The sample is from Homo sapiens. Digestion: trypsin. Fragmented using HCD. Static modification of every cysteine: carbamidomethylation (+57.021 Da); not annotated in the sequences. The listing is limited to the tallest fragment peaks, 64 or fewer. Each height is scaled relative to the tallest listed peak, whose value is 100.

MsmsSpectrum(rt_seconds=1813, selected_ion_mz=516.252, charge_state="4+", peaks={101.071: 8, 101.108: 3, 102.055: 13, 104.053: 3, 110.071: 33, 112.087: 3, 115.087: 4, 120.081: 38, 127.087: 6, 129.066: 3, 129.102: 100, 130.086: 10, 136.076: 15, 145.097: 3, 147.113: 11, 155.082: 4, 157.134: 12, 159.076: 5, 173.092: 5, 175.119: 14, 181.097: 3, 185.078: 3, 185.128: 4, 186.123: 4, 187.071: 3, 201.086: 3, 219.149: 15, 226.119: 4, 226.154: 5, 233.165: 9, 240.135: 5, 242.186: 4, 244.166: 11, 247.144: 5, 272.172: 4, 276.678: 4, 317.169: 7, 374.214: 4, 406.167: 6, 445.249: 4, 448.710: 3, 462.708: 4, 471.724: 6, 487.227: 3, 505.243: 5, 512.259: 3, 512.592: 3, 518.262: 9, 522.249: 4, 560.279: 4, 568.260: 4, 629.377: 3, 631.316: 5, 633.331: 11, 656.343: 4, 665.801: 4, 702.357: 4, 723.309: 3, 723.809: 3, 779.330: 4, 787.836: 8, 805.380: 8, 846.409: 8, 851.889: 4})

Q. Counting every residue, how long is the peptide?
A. 18 residues.

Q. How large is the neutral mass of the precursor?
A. 2060.979 Da, the result of (m/z minus 1.00728) times 4.

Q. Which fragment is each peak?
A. 147.113 is y1 +K; 633.331 is y5; 317.169 is y5^2; 805.380 is y7 +GD; 471.724 is y8^2 +H; 522.249 is y9^2 +T; 665.801 is y12^2 +TGE; 723.309 is y13^2 +D; 787.836 is y14^2 +E; 851.889 is y15^2 +K; 568.260 is y15^3; 247.144 is b2 +VF; 129.102 is y1-H2O; 130.086 is y1-NH3; 779.330 is y14-NH3^2; 219.149 is a2; 487.227 is internal-DTRN; 101.108 is Imm-K; 102.055 is Imm-E; 110.071 is Imm-H; 112.087 is Imm-R-NH3; 120.081 is Imm-F; 723.809 is y13^2 M+1

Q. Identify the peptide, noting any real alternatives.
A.
1. VFLKEDTGETHGDTRNDK (99%)